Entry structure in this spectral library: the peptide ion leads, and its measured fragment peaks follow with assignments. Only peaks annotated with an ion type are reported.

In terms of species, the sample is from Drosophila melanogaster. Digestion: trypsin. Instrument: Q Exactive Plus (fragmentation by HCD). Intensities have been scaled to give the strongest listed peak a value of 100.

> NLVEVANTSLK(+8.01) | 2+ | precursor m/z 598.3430
86.097	32	imm L/I
87.056	4	a1
137.117	8	y1-H2O
155.127	5	y1
183.113	12	internal-SL-H2O
185.165	18	internal-LV-CO
200.140	100	a2
201.123	7	internal-SL
213.160	6	internal-LV
228.134	62	b2
229.119	10	internal-VE
299.208	3	a3
309.193	3	b3-H2O
310.175	4	b3-NH3
327.203	35	b3
355.244	4	y3
456.244	5	b4
456.292	3	y4
484.780	3	y9++
570.334	7	y5
641.371	22	y6
740.439	27	y7
851.472	7	y8-H2O
869.481	69	y8
968.550	62	y9
Match probability: 0.99

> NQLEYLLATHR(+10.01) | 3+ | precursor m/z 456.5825
110.072	8	imm H
136.076	32	imm Y
185.127	26	y1
215.139	19	internal-LE-CO
226.082	23	b2-NH3
243.109	29	b2
243.134	21	internal-LE
247.639	10	y4++
249.160	9	internal-YL-CO
265.118	8	internal-EY-CO
277.154	8	internal-YL
293.113	8	internal-EY
304.181	19	y5++
322.186	14	y2
356.193	8	b3
360.723	14	y6++
388.186	7	internal-LEY-H2O
406.197	15	internal-LEY
423.234	45	y3
442.255	21	y7++
485.236	10	b4
494.271	100	y4
497.771	28	y8-H2O++
506.776	23	y8++
563.319	19	y9++
607.356	71	y5
648.300	9	b5
720.439	20	y6
883.502	18	y7
Match probability: 0.99

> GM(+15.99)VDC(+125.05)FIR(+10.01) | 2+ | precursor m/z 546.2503
86.097	100	imm L/I
120.081	17	imm F
141.066	23	b2-CH4SO
185.127	31	y1
205.064	74	b2
298.211	7	y2
514.250	38	prec-CH4SO++
673.337	29	y4
788.363	57	y5
887.432	69	y6
Match probability: 0.99

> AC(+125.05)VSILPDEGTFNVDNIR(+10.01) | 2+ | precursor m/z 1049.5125
185.128	2	y1
201.124	2	internal-SI
272.107	3	a2
298.212	1	y2
300.102	13	b2
328.133	1	internal-C(+125.05)V
397.154	3	internal-C(+125.05)VS-H2O
399.170	7	b3
412.255	6	y3
415.163	2	internal-C(+125.05)VS
468.192	15	b4-H2O
486.203	8	b4
527.282	4	y4
571.292	5	a5
581.276	15	b5-H2O
599.287	7	b5
684.374	3	a6
693.831	10	y12++
712.370	5	b6
740.394	3	y6
750.373	6	y13++
887.461	2	y7
988.510	2	y8
1045.531	7	y9
1174.575	7	y10
1289.603	4	y11
1368.640	3	y12-H2O
1386.655	100	y12
1482.725	1	y13-NH3
1499.739	26	y13
1612.826	3	y14
1613.825	3	y14 M+1
1699.852	3	y15
Match probability: 0.99

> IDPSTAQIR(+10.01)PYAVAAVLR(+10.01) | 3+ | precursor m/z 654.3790
136.076	14	imm Y
157.097	8	internal-PS-CO
185.092	11	internal-PS
185.128	6	y1
201.124	15	a2
229.119	15	b2
332.160	4	internal-PYA
468.318	4	y4
539.354	6	y5
568.348	7	y10++
578.338	98	y16+++
624.889	8	y11++
688.918	14	y12++
724.437	22	y13++
774.960	37	y14++
809.471	6	y15-H2O++
818.476	49	y15++
857.995	5	y16-H2O++
867.003	100	y16++
924.516	16	y17++
969.578	4	y9
Match probability: 0.99